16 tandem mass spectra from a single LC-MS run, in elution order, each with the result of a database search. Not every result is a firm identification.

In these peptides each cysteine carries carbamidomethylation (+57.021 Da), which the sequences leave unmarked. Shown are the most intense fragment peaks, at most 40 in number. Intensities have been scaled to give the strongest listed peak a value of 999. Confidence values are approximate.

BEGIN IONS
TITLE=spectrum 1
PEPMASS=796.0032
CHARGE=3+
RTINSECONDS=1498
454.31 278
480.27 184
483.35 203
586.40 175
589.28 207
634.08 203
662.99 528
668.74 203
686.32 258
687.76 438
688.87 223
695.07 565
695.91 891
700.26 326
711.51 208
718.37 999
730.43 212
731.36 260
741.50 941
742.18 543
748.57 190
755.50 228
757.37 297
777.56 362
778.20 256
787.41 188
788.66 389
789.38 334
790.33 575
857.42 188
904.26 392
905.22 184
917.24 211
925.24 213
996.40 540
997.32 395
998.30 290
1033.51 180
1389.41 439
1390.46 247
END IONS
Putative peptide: CQHQAQTAAPDGSEN(deam)GDHAFSR at M+1
Est. probability: 45%
Explained peaks:
- b14²⁺, 741.50
- y13²⁺, 695.07
- b9, 996.40
- y13, 1389.41
- b9 13C, 997.32
- y8, 904.26
- y7, 789.38
- y15-H2O²⁺, 757.37
- y13-H2O²⁺, 686.32
- y13 13C, 1390.46
- b8, 925.24
- y11²⁺, 589.28
- y4, 480.27
- y8 13C, 905.22
- y9, 1033.51

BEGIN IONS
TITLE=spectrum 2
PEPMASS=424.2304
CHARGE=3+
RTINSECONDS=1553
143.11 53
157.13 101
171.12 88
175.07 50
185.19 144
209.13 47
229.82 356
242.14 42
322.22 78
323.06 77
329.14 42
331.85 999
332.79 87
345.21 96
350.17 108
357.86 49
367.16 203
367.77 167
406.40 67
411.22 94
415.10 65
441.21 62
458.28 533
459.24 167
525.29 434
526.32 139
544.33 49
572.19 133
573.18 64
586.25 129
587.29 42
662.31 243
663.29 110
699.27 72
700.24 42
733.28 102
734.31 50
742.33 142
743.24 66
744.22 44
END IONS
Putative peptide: not identified

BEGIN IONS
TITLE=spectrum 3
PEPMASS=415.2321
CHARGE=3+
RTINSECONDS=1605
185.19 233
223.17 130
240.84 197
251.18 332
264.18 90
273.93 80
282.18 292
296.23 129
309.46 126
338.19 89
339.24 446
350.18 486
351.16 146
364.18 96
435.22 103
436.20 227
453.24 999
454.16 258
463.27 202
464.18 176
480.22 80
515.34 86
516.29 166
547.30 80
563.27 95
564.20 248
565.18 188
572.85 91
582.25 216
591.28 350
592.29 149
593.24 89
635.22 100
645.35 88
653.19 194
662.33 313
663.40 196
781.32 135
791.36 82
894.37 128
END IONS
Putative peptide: VIHIQAENGPR(+10)
Est. probability: 99%
Mods: a heavy SILAC label on R11
Elemental formula: C47[13C]6H88N14[15N]4O16
Calculated monoisotopic mass: 1242.6708 Da
Bonds covered: 10 of 10
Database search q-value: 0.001
Protein's organism: Sus scrofa
Stretches of unproven order: none
Explained peaks:
- y4, 453.24
- b3, 350.18
- y3, 339.24
- b5, 591.28
- b6, 662.33
- y2, 282.18
- y4 13C, 454.16
- y1, 185.19
- y4-NH3, 436.20
- y5, 582.25
- b4, 463.27
- y6, 653.19
- y9²⁺, 516.29
- b5 13C, 592.29
- b3 13C, 351.16
- y7, 781.32
- b5²⁺, 296.23
- y8, 894.37
- y4-H2O, 435.22
- y10²⁺, 572.85
- y2-H2O, 264.18
- b7, 791.36

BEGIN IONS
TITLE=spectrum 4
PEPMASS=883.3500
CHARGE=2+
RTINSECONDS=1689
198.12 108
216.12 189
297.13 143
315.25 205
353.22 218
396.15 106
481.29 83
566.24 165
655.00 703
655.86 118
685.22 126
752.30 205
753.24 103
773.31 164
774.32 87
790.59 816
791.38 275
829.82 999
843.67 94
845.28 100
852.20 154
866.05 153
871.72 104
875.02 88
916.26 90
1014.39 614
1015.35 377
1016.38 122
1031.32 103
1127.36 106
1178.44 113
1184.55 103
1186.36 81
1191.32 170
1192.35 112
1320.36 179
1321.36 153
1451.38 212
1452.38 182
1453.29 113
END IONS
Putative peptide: NTVMECDACGM(ox)QPAR(+10)
Est. probability: 99%
Mods: oxidation on M11 and a heavy SILAC label on R15
Elemental formula: C60[13C]6H110N18[15N]4O26S4
Calculated monoisotopic mass: 1764.6927 Da
Bonds covered: 10 of 14
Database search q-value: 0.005
Protein's organism: Sus scrofa
Stretches of unproven order: N1-T2, G10-M11, P13-R15
Explained peaks:
- y9-NH3, 1014.39
- y9-NH3 13C, 1015.35
- y3, 353.22
- y12, 1451.38
- b3, 315.25
- b2, 216.12
- y12 13C, 1452.38
- y11, 1320.36
- y10, 1191.32
- y11 13C, 1321.36
- b3-H2O, 297.13
- y6, 685.22
- y10 13C, 1192.35
- b2-H2O, 198.12
- y9, 1031.32
- y7, 845.28
- y8, 916.26
- y4, 481.29

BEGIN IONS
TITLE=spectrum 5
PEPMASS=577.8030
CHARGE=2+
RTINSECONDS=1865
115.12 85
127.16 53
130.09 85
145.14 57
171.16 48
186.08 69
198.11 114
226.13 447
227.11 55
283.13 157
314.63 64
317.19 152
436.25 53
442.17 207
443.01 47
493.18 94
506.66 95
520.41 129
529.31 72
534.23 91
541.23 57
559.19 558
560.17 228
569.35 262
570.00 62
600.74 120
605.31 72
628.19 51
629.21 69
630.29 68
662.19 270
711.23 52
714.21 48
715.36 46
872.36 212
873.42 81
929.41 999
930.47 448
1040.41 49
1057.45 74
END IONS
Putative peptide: none found

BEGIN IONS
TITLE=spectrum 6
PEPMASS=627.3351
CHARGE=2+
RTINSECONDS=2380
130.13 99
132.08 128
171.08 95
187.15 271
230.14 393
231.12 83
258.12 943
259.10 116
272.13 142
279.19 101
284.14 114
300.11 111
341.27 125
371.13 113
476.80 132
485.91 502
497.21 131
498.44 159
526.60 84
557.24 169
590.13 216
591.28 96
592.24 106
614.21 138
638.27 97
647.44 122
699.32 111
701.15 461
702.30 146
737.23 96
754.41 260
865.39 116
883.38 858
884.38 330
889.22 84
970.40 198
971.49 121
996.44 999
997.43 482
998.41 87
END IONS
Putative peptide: AWIEQEGVSVK(+8)
Est. probability: 99%
Mods: a heavy SILAC label on K11
Elemental formula: C50[13C]6H88N12[15N]2O18
Calculated monoisotopic mass: 1252.6543 Da
Bonds covered: 5 of 10
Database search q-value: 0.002
Stretches of unproven order: A1-W2, Q5-E6, G7-V8, S9-K11
Explained peaks:
- y9, 996.44
- b2, 258.12
- y8, 883.38
- y9 13C, 997.43
- a2, 230.14
- y8 13C, 884.38
- y7, 754.41
- y5, 497.21
- y3, 341.27
- y8-H2O, 865.39
- b3, 371.13

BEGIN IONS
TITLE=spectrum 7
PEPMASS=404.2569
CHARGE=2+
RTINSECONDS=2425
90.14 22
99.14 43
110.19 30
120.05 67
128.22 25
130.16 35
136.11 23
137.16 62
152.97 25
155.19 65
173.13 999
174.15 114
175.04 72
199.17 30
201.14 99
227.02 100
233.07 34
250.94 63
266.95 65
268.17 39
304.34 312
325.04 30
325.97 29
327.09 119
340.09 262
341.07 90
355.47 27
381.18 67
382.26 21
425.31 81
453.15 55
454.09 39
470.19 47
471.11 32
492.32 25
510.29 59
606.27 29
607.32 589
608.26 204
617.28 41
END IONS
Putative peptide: SLPELIK(+8)
Est. probability: 99%
Mods: a heavy SILAC label on K7
Elemental formula: C31[13C]6H66N6[15N]2O11
Calculated monoisotopic mass: 806.4993 Da
Bonds covered: 5 of 6
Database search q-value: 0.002
Stretches of unproven order: S1-L2
Explained peaks:
- a2, 173.13
- y5, 607.32
- y5²⁺, 304.34
- y5 13C, 608.26
- b2, 201.14
- y3, 381.18
- y1, 155.19
- y1-H2O, 137.16
- y4, 510.29
- y2, 268.17
- y4-H2O, 492.32
- y3 13C, 382.26

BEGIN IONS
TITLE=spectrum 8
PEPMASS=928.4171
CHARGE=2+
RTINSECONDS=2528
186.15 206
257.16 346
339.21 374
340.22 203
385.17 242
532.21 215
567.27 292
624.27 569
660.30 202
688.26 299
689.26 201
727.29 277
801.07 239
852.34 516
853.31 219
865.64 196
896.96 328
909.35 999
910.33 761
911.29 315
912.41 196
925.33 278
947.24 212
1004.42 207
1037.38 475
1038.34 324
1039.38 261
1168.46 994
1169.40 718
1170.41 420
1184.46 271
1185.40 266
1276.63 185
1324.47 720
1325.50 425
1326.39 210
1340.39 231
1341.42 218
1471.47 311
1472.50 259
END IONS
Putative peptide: AGGAQM(ox)GVMQGPMGPMGPR(+10)
Est. probability: 99%
Mods: oxidation on M6 and a heavy SILAC label on R19
Elemental formula: C68[13C]6H124N20[15N]4O23S4
Calculated monoisotopic mass: 1854.8237 Da
Bonds covered: 11 of 18
Stretches of unproven order: A1-G3, G7-V8, P12-M13, P15-M16, G17-R19
Explained peaks:
- y9, 909.35
- y11, 1168.46
- y13, 1324.47
- y11 13C, 1169.40
- y6, 624.27
- y8, 852.34
- y10, 1037.38
- y13 13C, 1325.50
- y3, 339.21
- b4, 257.16
- y10 13C, 1038.34
- y14, 1471.47
- b8, 688.26
- y5, 567.27
- y14 13C, 1472.50
- b5, 385.17
- y8 13C, 853.31
- b6, 532.21
- b10, 947.24
- b11, 1004.42
- b3, 186.15
- a8, 660.30

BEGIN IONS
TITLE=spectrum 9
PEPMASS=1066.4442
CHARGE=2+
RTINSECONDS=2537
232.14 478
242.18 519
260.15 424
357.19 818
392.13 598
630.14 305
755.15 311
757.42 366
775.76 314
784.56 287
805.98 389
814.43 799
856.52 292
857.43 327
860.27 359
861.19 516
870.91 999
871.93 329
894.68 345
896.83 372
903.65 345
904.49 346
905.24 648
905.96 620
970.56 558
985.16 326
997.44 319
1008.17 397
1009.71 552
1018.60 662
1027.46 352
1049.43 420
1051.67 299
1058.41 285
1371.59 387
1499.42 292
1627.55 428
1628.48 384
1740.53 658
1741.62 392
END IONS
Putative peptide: IQDLCAAEDHGCEQLCVN
Est. probability: 90%
Mods: only the fixed ones
Elemental formula: C84H134N26O33S3
Calculated monoisotopic mass: 2130.8769 Da
Bonds covered: 7 of 17
Cleavage: one end was not made by the enzyme
Stretches of unproven order: I1-Q2, L4-C5, A6-E13, V17-N18
Explained peaks:
- b15²⁺, 870.91
- b3, 357.19
- b14²⁺, 814.43
- y3, 392.13
- b2, 242.18
- y2, 232.14
- b14, 1627.55
- b14 13C, 1628.48
- b5, 630.14
- b13, 1499.42
- parent-NH3²⁺, 1058.41

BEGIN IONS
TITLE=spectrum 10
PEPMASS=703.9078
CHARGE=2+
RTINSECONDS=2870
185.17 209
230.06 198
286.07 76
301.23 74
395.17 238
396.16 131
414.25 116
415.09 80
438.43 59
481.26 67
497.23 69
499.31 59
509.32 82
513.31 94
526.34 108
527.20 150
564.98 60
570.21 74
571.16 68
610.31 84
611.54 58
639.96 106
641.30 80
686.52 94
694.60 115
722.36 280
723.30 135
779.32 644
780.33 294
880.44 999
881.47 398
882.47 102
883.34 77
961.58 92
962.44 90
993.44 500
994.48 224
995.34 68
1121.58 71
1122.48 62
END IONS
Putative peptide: LATQLTGPVMPIR(+10)
Est. probability: 99%
Mods: a heavy SILAC label on R13
Elemental formula: C56[13C]6H109N13[15N]4O17S
Calculated monoisotopic mass: 1405.7991 Da
Bonds covered: 7 of 12
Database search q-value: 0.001
Stretches of unproven order: L1-T3, P8-V9, P11-R13
Explained peaks:
- y8, 880.44
- y7, 779.32
- y9, 993.44
- y7 13C, 780.33
- y6, 722.36
- y3, 395.17
- y1 or b2, 185.17
- b5, 527.20
- y6 13C, 723.30
- b4, 414.25
- y4, 526.34
- b6-H2O, 610.31
- b5-H2O or y4-NH3, 509.32
- b3, 286.07
- y10, 1121.58
- y9²⁺, 497.23
- y10 13C, 1122.48
- a5, 499.31

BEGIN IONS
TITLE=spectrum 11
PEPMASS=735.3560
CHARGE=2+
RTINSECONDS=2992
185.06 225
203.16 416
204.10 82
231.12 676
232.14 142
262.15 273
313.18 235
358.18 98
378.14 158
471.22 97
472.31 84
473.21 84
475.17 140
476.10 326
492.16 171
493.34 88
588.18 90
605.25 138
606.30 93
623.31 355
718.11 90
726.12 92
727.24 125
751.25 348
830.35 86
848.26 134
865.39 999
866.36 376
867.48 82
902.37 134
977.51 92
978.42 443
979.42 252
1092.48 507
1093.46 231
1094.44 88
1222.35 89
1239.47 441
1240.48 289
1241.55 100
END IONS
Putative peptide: TEFNLNQFYQR(+10)
Est. probability: 99%
Mods: a heavy SILAC label on R11
Elemental formula: C60[13C]6H94N14[15N]4O20
Calculated monoisotopic mass: 1468.6974 Da
Bonds covered: 9 of 10
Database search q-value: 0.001
Stretches of unproven order: T1-E2
Explained peaks:
- y6, 865.39
- b2, 231.12
- y8, 1092.48
- y7, 978.42
- y9, 1239.47
- a2, 203.16
- y6 13C, 866.36
- y4, 623.31
- y5, 751.25
- y3, 476.10
- y9 13C, 1240.48
- y7 13C, 979.42
- y2, 313.18
- y8 13C, 1093.46
- y1, 185.06
- b4, 492.16
- b3, 378.14
- b4-NH3, 475.17
- b5, 605.25
- y6-NH3, 848.26
- parent-H2O²⁺, 726.12
- b5-NH3, 588.18
- b7-NH3, 830.35

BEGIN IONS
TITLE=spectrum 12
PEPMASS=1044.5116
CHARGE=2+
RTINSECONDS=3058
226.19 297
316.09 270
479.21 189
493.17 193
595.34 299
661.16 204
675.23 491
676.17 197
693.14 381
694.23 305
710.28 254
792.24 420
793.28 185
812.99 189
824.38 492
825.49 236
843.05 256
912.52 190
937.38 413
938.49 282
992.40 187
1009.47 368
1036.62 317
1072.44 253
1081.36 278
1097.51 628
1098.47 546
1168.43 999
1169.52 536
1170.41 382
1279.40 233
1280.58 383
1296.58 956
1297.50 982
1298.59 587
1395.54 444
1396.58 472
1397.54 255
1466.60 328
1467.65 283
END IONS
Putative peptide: LTYDEAVQACLNDGAQIAK(+8)
Est. probability: 99%
Mods: a heavy SILAC label on K19
Elemental formula: C82[13C]6H142N22[15N]2O32S
Calculated monoisotopic mass: 2087.0085 Da
Bonds covered: 11 of 18
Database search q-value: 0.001
Protein's organism: Sus scrofa
Stretches of unproven order: L1-D4, G14-I17, A18-K19
Explained peaks:
- y11, 1168.43
- y12, 1296.58
- y10, 1097.51
- y10 13C, 1098.47
- y11 13C, 1169.52
- y8, 824.38
- b6-H2O, 675.23
- y13 13C, 1396.58
- y13, 1395.54
- b7, 792.24
- y9, 937.38
- b6, 693.14
- y14, 1466.60
- y6, 595.34
- y2, 226.19
- y14 13C, 1467.65
- y9 13C, 938.49
- y7, 710.28
- y8 13C, 825.49
- b6-H2O 13C, 676.17
- b4, 493.17
- b7 13C, 793.28

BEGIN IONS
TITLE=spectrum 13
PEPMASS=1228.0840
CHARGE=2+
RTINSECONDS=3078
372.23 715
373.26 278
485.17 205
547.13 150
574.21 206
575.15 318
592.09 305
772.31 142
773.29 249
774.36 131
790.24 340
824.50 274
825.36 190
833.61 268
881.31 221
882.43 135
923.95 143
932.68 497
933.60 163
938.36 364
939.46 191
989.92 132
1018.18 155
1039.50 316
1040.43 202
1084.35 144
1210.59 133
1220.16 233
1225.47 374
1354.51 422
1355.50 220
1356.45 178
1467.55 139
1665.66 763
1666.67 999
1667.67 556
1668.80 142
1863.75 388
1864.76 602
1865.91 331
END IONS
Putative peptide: CSATGN(deam)PTPTLEWTGGPGGQLPQK
Est. probability: 95%
Mods: deamidation on N6
Elemental formula: C105H163N29O37S
Calculated monoisotopic mass: 2454.1485 Da
Bonds covered: 12 of 23
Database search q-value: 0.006
Stretches of unproven order: C1-T4, P7-T8, P9-T10, G16-Q20, P22-K24
Explained peaks:
- y16, 1665.66
- y3, 372.23
- y18²⁺, 932.68
- y13, 1354.51
- y18, 1863.75
- y12, 1225.47
- y10, 938.36
- b8, 790.24
- b6-NH3, 575.15
- y11, 1039.50
- b6, 592.09
- y8 or y16-H2O²⁺, 824.50
- y16²⁺, 833.61
- b8-NH3, 773.29
- y9, 881.31
- y13 13C, 1355.50
- b6-H2O, 574.21
- y4, 485.17
- y11 13C, 1040.43
- y10 13C, 939.46
- y20²⁺, 1018.18
- b11-NH3, 1084.35
- b8-H2O, 772.31
- y14, 1467.55
- y9 13C, 882.43
- y19²⁺, 989.92
- b8-NH3 13C, 774.36

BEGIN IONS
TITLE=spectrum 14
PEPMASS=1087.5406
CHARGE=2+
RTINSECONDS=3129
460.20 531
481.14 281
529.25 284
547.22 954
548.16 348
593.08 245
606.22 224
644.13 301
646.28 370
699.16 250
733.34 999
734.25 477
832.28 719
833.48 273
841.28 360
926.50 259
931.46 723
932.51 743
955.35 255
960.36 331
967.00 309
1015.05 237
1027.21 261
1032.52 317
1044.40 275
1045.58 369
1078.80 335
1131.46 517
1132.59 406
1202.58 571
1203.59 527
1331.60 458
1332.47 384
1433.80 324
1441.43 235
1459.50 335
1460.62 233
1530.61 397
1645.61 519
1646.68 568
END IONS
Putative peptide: AN(deam)NNIDAQEASIVVSVSPSTR at M+1
Est. probability: 30%
Other possibilities: ANN(deam)NIDAQEASIVVSVSPSTR at M+1, probability 30%; ANNN(deam)IDAQEASIVVSVSPSTR at M+1, probability 20%
Explained peaks (top candidate):
- y7, 733.34
- y5, 547.22
- y9, 931.46
- y8, 832.28
- y12, 1202.58
- y16 13C, 1646.68
- y4, 460.20
- y12 13C, 1203.59
- y16, 1645.61
- y11, 1131.46
- y7 13C, 734.25
- y13, 1331.60
- y11 13C, 1132.59
- y15, 1530.61
- y13 13C, 1332.47
- y6, 646.28
- y5 13C, 548.16
- y14, 1459.50
- y5-H2O, 529.25
- y10, 1044.40
- y8 13C, 833.48
- y14 13C, 1460.62

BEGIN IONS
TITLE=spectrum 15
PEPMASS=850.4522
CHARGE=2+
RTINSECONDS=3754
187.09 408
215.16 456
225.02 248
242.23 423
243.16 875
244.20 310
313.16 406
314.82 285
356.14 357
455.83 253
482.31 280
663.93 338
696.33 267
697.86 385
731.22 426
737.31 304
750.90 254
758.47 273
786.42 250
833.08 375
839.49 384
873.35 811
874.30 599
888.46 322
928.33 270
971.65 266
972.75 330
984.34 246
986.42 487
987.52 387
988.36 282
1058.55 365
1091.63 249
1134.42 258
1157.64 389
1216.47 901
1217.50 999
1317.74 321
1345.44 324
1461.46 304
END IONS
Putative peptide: ELLQTELSGFLDAQK(+8)
Est. probability: 99%
Mods: a heavy SILAC label on K15
Elemental formula: C69[13C]6H122N16[15N]2O26
Calculated monoisotopic mass: 1698.8920 Da
Bonds covered: 6 of 14
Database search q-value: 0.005
Stretches of unproven order: E1-L2, T5-E6, G9-K15
Explained peaks:
- y11, 1216.47
- b2, 243.16
- y8, 873.35
- y9, 986.42
- a2, 215.16
- y9 13C, 987.52
- b3, 356.14
- b6-H2O, 696.33
- y7, 786.42
- b2-H2O, 225.02

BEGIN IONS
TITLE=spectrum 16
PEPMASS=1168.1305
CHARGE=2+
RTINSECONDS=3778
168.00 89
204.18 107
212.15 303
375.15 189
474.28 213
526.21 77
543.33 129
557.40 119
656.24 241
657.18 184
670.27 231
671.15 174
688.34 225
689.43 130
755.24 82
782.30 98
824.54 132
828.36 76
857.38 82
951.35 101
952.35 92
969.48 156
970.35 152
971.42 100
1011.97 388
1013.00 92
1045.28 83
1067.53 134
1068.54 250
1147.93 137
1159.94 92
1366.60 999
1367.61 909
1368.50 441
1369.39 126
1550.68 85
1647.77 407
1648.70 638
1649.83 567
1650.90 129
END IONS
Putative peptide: VTLPNYPAIPSDATLEIQNLR(+10)
Est. probability: 90%
Mods: a heavy SILAC label on R21
Elemental formula: C98[13C]6H169N23[15N]4O33
Calculated monoisotopic mass: 2334.2459 Da
Bonds covered: 7 of 20
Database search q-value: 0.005
Stretches of unproven order: V1-T2, P4-Y6, A8-I9, P10-D12, A13-L15, E16-R21
Explained peaks:
- y12, 1366.60
- y12 13C, 1367.61
- y15, 1647.77
- y18²⁺, 1011.97
- y19²⁺, 1068.54
- b6-H2O, 670.27
- b6, 688.34
- b9, 969.48
- y9, 1067.53
- y15²⁺, 824.54
- b6 13C, 689.43
- b9-H2O, 951.35
- y6, 782.30
- y1-NH3, 168.00
- y14, 1550.68
- a8, 828.36

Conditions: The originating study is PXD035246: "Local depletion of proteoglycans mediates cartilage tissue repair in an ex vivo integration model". Biological source: Sus scrofa domesticus. Porcine articular cartilage explants were injured (cut) or left uninjured and cultured to study how damaged cartilage surfaces integrate. Newly synthesized proteins were labelled by pulsed SILAC (heavy arginine and lysine for 7 days after a light pre-culture) and the integration tissue was analysed by proteomics. Sample details: material: articular cartilage explant; medium: SILAC DMEM with 10% dialyzed FBS, heavy arginine and lysine. Digestion protease: trypsin. How were the spectra acquired? On Orbitrap Fusion Lumos, using HCD. Fragment m/z values are accurate only to about 0.5.